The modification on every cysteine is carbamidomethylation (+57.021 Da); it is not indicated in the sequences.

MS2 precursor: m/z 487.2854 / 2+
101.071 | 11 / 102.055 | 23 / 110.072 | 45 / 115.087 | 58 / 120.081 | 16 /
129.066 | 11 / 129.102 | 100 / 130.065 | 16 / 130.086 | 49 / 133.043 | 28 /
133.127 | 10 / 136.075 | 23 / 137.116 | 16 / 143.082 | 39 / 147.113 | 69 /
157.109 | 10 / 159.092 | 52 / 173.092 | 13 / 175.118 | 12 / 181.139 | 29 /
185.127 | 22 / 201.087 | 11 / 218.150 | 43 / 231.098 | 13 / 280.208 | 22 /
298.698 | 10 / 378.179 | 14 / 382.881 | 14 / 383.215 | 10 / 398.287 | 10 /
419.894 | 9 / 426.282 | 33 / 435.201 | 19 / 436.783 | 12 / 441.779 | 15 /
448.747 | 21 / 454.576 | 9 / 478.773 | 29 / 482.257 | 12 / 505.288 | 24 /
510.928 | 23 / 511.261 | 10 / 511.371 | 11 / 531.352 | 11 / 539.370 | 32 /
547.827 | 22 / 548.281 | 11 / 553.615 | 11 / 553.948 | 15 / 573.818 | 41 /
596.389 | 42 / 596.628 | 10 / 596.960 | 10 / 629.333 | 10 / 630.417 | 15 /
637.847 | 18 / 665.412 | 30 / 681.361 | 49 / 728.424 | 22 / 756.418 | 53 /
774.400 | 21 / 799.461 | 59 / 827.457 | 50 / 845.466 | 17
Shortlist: {"RVAVLGCAK": "99%"}
Mods: only the fixed ones | Molecular formula: C41H76N14O11S | Calculated monoisotopic mass: 972.5539 Da | Bond coverage: 5 of 8 | Protein: AP-4 complex subunit beta-1 (AP4B1, Q9Y6B7) | Location: 138-146 | Taxon: Homo sapiens | Order not fixed by the main ion series: R1-V4
Annotation:
y1: 147.113
y2: 218.150
y3: 378.179
y4: 435.201
y5: 548.281
b4: 426.282
b5: 539.370
b6: 596.389
b6 2+: 298.698
b7: 756.418
b8: 827.457
y1-H2O: 129.102
y1-NH3: 130.086
a4: 398.287
a5: 511.371
a7: 728.424
a8: 799.461
prec-NH3 2+: 478.773
immonium C(cam): 133.043

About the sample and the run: Material from Homo sapiens was analysed. Sample conditions: extract: whole proteome; method: triplex SILAC (light/medium/heavy), basic reversed-phase fractionation, Q Exactive; silac mix: light DMSO, medium lenalidomide 1 uM, heavy lenalidomide 10 uM; fraction: 01. Protein digestion was performed with trypsin. Acquired with HCD fragmentation.